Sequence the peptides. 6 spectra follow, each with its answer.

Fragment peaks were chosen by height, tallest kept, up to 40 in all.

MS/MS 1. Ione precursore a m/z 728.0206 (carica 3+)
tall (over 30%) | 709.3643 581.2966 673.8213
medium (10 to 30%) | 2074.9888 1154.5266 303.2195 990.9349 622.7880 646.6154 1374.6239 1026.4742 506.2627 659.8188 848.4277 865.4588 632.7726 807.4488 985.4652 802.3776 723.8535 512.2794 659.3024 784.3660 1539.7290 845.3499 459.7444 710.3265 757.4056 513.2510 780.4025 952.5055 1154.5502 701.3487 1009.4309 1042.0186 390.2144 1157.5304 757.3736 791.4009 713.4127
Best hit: LLTHWEQMDYGVQFTASR
Confidence in the match: 0.90
Runners-up: none
Molecular formula: C98H144N26O29S
Precursor error: +4.0 ppm
Cleavages seen: 6 of 17
Source protein: ORM1-like protein 3 (Ormdl3, Q9CPZ6)
Location: 82-99
Precursor neutral mass: 2181.040 Da
Peak labels:
y5 581.2966
y6 709.3643
y8 865.4588
b6 780.4025
b9 1154.5266
b10^2 659.3024
b11 1374.6239
y7-17 791.4009
y8-17 848.4277
y17-17^2 1026.4742

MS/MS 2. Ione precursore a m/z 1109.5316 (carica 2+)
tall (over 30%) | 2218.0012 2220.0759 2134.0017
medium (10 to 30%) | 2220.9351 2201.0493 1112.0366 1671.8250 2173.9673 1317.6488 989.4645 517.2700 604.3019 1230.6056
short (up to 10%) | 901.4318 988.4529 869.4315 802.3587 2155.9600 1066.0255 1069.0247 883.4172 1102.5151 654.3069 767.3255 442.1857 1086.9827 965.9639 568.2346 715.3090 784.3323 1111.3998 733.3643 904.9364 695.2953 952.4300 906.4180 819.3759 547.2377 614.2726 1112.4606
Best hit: SSLGDSPSAVSPNLSSGASPASSR
Confidence in the match: 0.90
Runners-up: none
Molecular formula: C89H148N28O38
Precursor error: -1.0 ppm
Cleavages seen: 9 of 23
Source protein: Inositol 1,4,5-triphosphate receptor associated 1 (Irag1, Q9WUX5)
Location: 171-194
Precursor neutral mass: 2217.049 Da
Peak labels:
y5 517.2700
y6 604.3019
y10 906.4180
y13 1230.6056
y14 1317.6488
y18 1671.8250
y21^2 965.9639
y23^2 1066.0255
b6 547.2377
b9 802.3587
b10 901.4318
b11 988.4529
b5-18 442.1857
b9-18 784.3323
b10-18 883.4172

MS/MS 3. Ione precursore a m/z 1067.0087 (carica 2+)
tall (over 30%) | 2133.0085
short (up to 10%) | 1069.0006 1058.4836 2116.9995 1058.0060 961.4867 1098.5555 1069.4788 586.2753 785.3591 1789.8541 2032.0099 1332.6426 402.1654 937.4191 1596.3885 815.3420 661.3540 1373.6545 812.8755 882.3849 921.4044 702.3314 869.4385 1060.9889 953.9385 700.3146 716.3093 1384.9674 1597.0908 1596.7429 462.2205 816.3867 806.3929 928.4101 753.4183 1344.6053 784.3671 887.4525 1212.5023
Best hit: EVDELSQSFHATQDSAQLK
Confidence in the match: 0.90
Runners-up: none
Molecular formula: C90H141N25O35
Precursor error: +0.3 ppm
Cleavages seen: 8 of 18
Source protein: Protein Niban 1 (Niban1, Q3UW53)
Location: 371-389
Precursor neutral mass: 2132.003 Da
Peak labels:
y6 661.3540
y9 961.4867
y10 1098.5555
y12 1332.6426
y16 1789.8541
b5 586.2753
b12 1344.6053
b17^2 937.4191
b14-18^2 785.3591
b17-18^2 928.4101
precursor-18^2 1058.0060
precursor-17^2 1058.4836
precursor 2133.0085

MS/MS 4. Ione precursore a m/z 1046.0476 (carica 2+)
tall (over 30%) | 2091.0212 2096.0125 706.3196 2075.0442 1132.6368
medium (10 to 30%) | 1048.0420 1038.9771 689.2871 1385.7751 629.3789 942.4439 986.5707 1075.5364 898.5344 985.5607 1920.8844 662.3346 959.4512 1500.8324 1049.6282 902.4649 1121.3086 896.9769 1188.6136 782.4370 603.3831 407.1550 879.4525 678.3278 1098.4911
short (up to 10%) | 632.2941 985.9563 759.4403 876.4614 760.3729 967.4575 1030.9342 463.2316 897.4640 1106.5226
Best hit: LWYENPGVFSPAQLTQLK
Confidence in the match: 0.90
Runners-up: none
Molecular formula: C99H147N23O27
Precursor error: -1.4 ppm
Cleavages seen: 5 of 17
Source protein: Peroxidasin homolog (Pxdn, Q3UQ28)
Location: 1246-1263
Precursor neutral mass: 2090.081 Da
Peak labels:
y8 898.5344
y9 985.5607
y10 1132.6368
y13 1385.7751
b3 463.2316
b5 706.3196
b8 959.4512
b9 1106.5226
b5-17 689.2871
b8-17 942.4439
int. YEN 407.1550
y9+i 986.5707

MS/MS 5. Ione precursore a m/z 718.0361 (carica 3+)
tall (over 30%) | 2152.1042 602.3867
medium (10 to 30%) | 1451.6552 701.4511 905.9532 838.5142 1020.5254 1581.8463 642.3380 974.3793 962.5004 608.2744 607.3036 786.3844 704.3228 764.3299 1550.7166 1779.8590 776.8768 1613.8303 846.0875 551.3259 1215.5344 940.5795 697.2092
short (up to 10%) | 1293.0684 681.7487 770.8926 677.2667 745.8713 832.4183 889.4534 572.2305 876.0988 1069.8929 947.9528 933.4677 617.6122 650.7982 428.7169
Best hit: LDLDDGRWEDVHVITGALK
Confidence in the match: 0.90
Runners-up: none
Molecular formula: C95H150N26O31
Precursor error: -4.4 ppm
Cleavages seen: 7 of 18
Source protein: Rho GTPase-activating protein 27 (Arhgap27, A2AB59)
Location: 734-752
Precursor neutral mass: 2151.086 Da
Peak labels:
y6 602.3867
y7 701.4511
y8 838.5142
y16^2 905.9532
y17^2 962.5004
b10 1215.5344
b10^2 608.2744
b12 1451.6552
b13 1550.7166
b14^2 832.4183
precursor 2152.1042

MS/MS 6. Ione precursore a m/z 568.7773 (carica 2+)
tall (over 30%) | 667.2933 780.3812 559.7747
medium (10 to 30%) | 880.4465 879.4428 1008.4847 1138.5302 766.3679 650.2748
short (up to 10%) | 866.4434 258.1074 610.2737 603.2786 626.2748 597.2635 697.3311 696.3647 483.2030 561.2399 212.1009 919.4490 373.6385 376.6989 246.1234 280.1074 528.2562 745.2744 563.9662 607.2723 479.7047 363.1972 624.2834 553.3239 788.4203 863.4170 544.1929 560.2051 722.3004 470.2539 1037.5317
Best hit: QEVLGQC(+57.02)FR
Confidence in the match: 0.99
Runners-up: none
Molecular formula: C48H77N15O15S
Precursor error: -3.9 ppm
Cleavages seen: 5 of 8
Source protein: Ran-binding protein 17 (Ranbp17, Q99NF8)
Location: 1032-1040
Precursor neutral mass: 1135.540 Da
Peak labels:
y4 610.2737
y5 667.2933
y6 780.3812
y7 879.4428
y8 1008.4847
b2 258.1074
b4 470.2539
y5-17 650.2748
precursor-18^2 559.7747
y7+i 880.4465

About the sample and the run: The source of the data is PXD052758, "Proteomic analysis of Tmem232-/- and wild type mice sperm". This sample is of Mus musculus origin. The study asks how loss of the transmembrane protein TMEM232 causes immotile, malformed sperm and male infertility in mice. Sperm from caudal epididymides of three Tmem232 knockout and three wild-type adult mice were compared by TMT-labelled quantitative proteomics. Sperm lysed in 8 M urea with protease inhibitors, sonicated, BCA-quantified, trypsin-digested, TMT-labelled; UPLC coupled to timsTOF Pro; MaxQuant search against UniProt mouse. Proteolytic enzyme: trypsin. Instrument = timsTOF Pro. The peak lists were processed by MaxQuant, which moves fragments of known charge to their 1+ m/z.